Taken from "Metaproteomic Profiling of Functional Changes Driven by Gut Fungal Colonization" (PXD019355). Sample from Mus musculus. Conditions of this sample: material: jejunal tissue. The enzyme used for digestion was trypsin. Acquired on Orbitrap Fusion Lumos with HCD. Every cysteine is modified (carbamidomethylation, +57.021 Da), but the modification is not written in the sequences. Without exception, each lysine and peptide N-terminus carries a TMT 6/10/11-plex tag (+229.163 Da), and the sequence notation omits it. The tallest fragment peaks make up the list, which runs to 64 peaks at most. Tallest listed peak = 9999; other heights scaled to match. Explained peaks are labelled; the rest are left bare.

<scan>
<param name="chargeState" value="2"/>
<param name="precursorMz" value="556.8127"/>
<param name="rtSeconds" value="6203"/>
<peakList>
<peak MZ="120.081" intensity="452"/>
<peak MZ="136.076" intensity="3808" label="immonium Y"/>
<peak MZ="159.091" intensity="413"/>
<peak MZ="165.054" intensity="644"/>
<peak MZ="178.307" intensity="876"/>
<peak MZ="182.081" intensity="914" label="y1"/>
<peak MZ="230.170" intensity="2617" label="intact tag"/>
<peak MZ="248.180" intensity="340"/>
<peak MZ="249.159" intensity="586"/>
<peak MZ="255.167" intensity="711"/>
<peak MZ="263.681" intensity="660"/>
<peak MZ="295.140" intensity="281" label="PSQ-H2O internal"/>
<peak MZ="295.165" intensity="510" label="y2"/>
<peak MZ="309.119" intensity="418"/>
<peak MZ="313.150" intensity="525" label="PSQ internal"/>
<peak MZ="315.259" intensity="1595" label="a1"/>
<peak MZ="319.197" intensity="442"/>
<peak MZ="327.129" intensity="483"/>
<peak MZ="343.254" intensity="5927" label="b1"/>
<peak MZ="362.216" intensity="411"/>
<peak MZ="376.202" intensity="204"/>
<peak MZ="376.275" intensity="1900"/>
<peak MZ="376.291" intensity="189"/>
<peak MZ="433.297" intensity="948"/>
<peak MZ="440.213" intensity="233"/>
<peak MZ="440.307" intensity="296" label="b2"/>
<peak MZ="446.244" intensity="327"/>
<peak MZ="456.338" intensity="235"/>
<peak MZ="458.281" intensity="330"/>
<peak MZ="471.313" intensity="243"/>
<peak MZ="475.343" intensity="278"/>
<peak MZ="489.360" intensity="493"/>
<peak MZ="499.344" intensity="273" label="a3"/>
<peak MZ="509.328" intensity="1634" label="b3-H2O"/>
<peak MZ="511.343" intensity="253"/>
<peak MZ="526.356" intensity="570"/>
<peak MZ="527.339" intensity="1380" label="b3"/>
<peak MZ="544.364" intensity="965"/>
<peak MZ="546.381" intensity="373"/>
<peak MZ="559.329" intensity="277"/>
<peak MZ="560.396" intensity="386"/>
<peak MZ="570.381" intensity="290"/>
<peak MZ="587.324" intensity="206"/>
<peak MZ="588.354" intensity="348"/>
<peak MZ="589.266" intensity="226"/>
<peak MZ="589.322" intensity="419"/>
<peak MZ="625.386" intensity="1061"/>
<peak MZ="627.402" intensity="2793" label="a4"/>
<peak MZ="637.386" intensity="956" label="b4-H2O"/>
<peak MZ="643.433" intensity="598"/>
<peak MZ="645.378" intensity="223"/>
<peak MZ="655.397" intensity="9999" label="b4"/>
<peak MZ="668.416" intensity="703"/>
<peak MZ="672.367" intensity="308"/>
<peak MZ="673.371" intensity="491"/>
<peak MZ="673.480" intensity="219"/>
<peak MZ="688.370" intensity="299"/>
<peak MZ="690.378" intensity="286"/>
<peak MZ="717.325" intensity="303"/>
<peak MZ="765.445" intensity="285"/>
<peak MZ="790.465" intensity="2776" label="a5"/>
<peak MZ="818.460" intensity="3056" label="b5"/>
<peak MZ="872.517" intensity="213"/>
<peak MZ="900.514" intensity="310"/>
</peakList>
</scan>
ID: LPSQYIY, probability 50%; LPSQYLY, probability 50%
The sequence fits with Ile and with Leu.
Neutral mass: 1111.611 Da